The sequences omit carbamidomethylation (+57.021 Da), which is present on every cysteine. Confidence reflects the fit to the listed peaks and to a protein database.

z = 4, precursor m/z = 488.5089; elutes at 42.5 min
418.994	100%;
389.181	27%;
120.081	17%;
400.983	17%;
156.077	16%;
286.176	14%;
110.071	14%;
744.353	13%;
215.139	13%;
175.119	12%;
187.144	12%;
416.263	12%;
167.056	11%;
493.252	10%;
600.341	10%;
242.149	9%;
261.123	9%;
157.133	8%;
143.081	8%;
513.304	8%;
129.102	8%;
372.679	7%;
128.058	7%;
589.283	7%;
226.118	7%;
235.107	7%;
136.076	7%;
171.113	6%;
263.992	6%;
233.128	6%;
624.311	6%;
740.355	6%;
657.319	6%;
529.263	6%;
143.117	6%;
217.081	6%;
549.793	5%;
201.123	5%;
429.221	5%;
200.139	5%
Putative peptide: TDVPQGAAILGAISGAHHVH
ID confidence: fairly confident
Elemental formula: C85H135N27O26; Theoretical neutral mass: 1950.0072 Da; Share of listed intensity explained: 22%; Backbone bonds with an ion: 9 of 19; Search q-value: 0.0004; Order taken from the database: T1-D2, V3-A8, G11-A12, G15-A16, H17-V19
Assigned peaks:
156.077 → y1
529.263 → y4
657.319 → y6
744.353 → y7
372.679 → y7^2
429.221 → y8^2
493.252 → y10^2
549.793 → y11^2
217.081 → b2
740.355 → b8
242.149 → int(LGA)
110.071 → imm H

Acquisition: Proteolysis: trypsin. Acquired on Q Exactive with HCD.